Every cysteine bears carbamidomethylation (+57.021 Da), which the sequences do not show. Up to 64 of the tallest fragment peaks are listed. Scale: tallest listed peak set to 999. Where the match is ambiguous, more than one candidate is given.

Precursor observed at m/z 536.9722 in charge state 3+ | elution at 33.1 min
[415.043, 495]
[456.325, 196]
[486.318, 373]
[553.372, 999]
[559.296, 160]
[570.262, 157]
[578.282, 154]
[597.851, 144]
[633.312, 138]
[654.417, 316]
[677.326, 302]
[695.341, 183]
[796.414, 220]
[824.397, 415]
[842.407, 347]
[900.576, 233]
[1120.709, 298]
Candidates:
* EVLHTDFLTPPIVK, very likely, 90%
PTMs: none
Molecular formula: C76H121N17O21
Matched intensity: 54%
Cleavages seen: 5 of 13
Order not fixed by the main ion series: E1-D6, P11-K14
Marked peaks: {"y4": 456.325, "y5": 553.372, "y6": 654.417, "b6": 695.341, "b7": 842.407, "b6-H2O": 677.326, "b7-H2O": 824.397}

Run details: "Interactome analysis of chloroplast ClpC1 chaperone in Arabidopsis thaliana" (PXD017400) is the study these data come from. The sample is from Arabidopsis thaliana. The protein sample was treated with trypsin for digestion. The instrument was Q Exactive.